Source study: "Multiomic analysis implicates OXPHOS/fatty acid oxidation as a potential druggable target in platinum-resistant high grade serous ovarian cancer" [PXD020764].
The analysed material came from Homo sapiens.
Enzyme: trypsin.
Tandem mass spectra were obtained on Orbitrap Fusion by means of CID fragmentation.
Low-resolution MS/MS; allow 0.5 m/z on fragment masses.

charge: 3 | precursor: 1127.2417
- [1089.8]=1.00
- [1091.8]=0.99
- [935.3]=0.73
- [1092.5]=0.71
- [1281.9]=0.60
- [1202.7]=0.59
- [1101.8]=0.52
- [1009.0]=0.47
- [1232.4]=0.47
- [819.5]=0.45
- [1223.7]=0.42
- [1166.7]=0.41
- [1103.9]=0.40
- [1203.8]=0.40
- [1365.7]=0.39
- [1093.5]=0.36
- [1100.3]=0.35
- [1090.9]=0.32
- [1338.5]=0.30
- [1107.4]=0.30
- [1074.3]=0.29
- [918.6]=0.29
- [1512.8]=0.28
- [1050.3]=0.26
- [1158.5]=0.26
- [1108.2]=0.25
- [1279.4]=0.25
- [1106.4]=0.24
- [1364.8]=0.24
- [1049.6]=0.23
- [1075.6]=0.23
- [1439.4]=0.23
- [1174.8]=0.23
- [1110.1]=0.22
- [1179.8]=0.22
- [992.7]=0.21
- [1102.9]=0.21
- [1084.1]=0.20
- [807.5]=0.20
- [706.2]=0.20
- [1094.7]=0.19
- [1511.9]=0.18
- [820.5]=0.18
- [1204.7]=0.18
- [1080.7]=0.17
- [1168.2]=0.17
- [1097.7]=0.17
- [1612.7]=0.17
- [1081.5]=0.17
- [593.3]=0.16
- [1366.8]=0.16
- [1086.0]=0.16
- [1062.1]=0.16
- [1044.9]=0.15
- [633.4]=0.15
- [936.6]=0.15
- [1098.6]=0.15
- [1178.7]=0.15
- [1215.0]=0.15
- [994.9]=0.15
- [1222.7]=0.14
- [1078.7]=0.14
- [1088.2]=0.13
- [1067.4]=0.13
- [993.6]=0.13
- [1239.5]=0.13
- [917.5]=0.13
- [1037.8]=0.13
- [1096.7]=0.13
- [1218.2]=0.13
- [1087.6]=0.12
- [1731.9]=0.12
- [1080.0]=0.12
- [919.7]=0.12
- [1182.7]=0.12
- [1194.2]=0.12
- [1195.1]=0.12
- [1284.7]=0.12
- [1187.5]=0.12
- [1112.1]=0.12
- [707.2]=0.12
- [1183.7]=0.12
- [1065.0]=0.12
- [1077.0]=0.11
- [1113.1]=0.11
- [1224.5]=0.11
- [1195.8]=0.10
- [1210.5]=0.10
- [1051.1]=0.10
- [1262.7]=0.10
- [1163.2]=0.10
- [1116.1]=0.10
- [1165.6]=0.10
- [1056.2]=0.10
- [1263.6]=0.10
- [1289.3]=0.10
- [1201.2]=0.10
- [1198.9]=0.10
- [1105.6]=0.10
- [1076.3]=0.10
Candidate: [TMT6plex]-SYILTQGPLPNTC[Carbamidomethyl]GHFWEMVWEQK[TMT6plex], 99%
Mods: a TMT 6/10/11-plex tag on the N-terminus, carbamidomethylation on C13 and a TMT 6/10/11-plex tag on K24
Chemical formula: C150[13C]8H233N35[15N]2O41S2
Mass error: +2.9 ppm
Matched intensity: 29%
Cleavages seen: 12 of 23
Protein: Tyrosine-protein phosphatase non-receptor type 1 (PTPN1, P18031)
Location: 80-103
Taxon: Homo sapiens
Precursor neutral mass: 3378.703 Da
Identified fragments: 1089.8 (y15(2+)), 935.3 (b15(2+)), 1202.7 (b9), 1101.8 (b17(2+)), 1009.0 (b16(2+)), 819.5 (y4), 1203.8 (b9 M+1), 918.6 (y5), 1364.8 (y8), 1049.6 (y6), 992.7 (b7), 807.5 (b5), 1511.9 (y9), 820.5 (y4 M+1), 593.3 (b3), 633.4 (y3), 1178.7 (y7), 993.6 (b7 M+1), 917.5 (b6-18), 1731.9 (b14), 919.7 (y5 M+1)